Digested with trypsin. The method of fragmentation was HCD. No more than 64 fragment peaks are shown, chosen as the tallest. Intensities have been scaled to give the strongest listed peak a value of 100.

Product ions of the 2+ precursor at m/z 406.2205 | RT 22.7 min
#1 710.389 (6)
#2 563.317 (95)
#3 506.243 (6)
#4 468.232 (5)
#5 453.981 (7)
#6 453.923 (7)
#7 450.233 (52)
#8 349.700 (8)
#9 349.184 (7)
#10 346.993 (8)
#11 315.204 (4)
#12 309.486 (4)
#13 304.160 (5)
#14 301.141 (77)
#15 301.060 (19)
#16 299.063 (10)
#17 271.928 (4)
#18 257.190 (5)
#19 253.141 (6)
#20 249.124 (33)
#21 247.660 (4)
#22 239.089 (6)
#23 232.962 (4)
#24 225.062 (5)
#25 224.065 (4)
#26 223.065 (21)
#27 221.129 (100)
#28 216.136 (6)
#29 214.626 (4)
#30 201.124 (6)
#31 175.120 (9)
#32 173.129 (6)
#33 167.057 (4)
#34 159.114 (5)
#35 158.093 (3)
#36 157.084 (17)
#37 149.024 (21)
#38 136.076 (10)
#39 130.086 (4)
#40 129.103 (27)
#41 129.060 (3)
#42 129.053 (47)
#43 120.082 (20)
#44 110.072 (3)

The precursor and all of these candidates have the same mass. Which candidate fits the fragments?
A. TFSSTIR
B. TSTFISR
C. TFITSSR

Option C: TFITSSR. Series b and y, matched ions: 4 for A, 2 for B and 6 for C.

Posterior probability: 99%
Marked peaks: imm. F = 120.082, y(1)-NH3 = 158.093, y(1) = 175.120, a(2) = 221.129, b(2) = 249.124, y(3) = 349.184, y(4) = 450.233, y(5) = 563.317, y(6) = 710.389